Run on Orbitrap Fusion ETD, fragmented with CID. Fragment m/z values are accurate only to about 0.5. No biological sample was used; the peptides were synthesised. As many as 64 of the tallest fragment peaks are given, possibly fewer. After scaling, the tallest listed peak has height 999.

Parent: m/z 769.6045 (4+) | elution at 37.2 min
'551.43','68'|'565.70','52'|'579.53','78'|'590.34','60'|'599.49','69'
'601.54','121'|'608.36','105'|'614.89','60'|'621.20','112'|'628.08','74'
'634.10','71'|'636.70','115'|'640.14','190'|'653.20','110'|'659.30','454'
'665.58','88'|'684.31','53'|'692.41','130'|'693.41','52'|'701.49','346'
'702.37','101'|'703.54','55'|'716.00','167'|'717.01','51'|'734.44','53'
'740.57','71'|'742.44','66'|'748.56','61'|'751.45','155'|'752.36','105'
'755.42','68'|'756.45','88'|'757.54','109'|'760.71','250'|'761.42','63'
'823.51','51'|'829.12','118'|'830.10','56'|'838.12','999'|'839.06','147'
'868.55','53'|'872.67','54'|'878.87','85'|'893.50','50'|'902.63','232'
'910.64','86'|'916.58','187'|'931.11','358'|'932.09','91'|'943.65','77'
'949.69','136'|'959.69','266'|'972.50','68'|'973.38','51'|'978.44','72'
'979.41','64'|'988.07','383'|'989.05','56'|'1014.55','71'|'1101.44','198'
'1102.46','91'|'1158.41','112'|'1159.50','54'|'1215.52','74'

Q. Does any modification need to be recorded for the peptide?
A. No, none.

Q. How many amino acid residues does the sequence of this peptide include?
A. A total of 28 residues.

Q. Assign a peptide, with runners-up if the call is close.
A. DNVIHYDDEGGGEEDTQAFDIGALRNPK
Match probability: 0.99
Close rivals: none

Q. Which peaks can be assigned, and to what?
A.
755.42	y7
868.55	y8
601.54	y11²⁺
665.58	y12²⁺
716.00	y13²⁺
838.12	y15²⁺
902.63	y16²⁺
931.11	y17²⁺
621.20	y17³⁺
959.69	y18²⁺
640.14	y18³⁺
988.07	y19²⁺
659.30	y19³⁺
878.87	y24³⁺
916.58	y25³⁺
949.69	y26³⁺
742.44	b6
972.50	b8
1101.44	b9
1158.41	b10
1215.52	b11
608.36	b11²⁺
636.70	b12²⁺
701.49	b13²⁺
823.51	b15²⁺
1102.46	b9 isotope
1159.50	b10 isotope

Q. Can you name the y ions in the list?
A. y7, y8, y11, y12, y13, y15, y16, y17, y18, y19, y24, y25 and y26.

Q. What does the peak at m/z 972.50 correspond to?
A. m/z 972.50 is assigned as b8, that is, the first 8 residues (DNVIHYDD), charge 1+.

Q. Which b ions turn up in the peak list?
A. b6, b8, b9, b10, b11, b12, b13 and b15.